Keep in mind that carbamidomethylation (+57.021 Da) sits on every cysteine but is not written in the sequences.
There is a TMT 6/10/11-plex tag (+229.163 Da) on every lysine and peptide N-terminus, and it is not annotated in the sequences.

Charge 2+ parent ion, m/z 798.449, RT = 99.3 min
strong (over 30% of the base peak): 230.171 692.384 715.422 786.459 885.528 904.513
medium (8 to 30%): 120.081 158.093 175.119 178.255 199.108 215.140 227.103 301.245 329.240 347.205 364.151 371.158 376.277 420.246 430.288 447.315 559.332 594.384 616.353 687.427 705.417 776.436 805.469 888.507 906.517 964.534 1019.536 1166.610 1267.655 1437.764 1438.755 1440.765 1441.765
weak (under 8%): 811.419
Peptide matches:
  VTFDITLTETAR | 0.99
Formula: C68[13C]4H119N16[15N]O23
Explained intensity: 48%
Cleavages seen: 8 of 11
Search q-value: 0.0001
Protein's organism: Desulfitobacterium hafniense
Measured neutral mass: 1594.883 Da
Annotation:
cleaved tag: 230.17
b4+: 692.38
y8+: 904.51
y11+: 1267.66
y1+: 175.12
b1+: 329.24
a1+: 301.25
b6+: 906.52
b5+: 805.47
y3+: 347.21
y10+: 1166.61
y1-NH3+: 158.09
b6-H2O+: 888.51
y9+: 1019.54
TFD internal: 364.15
b2+: 430.29
imm F: 120.08

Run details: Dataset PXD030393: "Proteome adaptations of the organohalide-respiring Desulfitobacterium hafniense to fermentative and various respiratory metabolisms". Taxonomy: Desulfitobacterium hafniense DCB-2. Sample conditions: strain: DCB-2; material: cells; extract: OFF-Gel peptide fraction; fraction: 01. Protease: trypsin. Instrument: Orbitrap Fusion Lumos (fragmentation by HCD).